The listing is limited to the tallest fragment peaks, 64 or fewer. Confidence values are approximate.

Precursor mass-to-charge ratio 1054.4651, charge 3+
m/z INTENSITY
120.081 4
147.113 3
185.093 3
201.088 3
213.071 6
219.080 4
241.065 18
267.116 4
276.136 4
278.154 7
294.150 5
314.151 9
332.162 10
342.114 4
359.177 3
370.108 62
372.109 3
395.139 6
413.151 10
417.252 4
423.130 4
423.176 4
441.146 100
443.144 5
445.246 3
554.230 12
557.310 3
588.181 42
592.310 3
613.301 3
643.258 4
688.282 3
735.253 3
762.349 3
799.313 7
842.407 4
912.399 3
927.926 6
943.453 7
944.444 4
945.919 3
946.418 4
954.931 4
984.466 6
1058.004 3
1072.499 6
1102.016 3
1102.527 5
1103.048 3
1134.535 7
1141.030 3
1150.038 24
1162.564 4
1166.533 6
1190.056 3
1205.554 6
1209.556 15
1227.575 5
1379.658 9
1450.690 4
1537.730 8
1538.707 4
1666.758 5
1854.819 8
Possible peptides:
  C[Pyro-carbamidomethyl]PEAM[Oxidation]FQPSFLGMESAGIHETSYNSIMK (prob. 0.75)
Annotation: 147.113 is y1, 278.154 is y2, 592.310 is y5, 842.407 is y7, 943.453 is y8, 1072.499 is y9, 1209.556 is y10, 1379.658 is y12, 1450.690 is y13, 1537.730 is y14, 1666.758 is y15, 1854.819 is y17, 927.926 is y17++, 984.466 is y18++, 1058.004 is y19++, 1150.038 is y21++, 241.065 is b2, 370.108 is b3, 441.146 is b4, 588.181 is b5, 735.253 is b6, 1141.030 is y21-H2O++, 1205.554 is y22-NH3++, 423.130 is b4-H2O, 799.313 is b7-CH4SO, 213.071 is a2, 342.114 is a3, 413.151 is a4, 185.093 is int PS, 201.088 is int EA, 219.080 is int AM[Oxidation], 276.136 is int FQ, 314.151 is int PSF-H2O, 332.162 is int PSF, 445.246 is int PSFL, 120.081 is immonium F

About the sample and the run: The sample analysed here came from Caenorhabditis elegans. The sample: material: whole body; genotype: wild type; treatment: Pseudomonas lurida MYb11; time: 12 h post L4 (young adult); medium: peptone-free medium plates. The protease here was trypsin. Instrument = Orbitrap Fusion Lumos; fragmentation = HCD.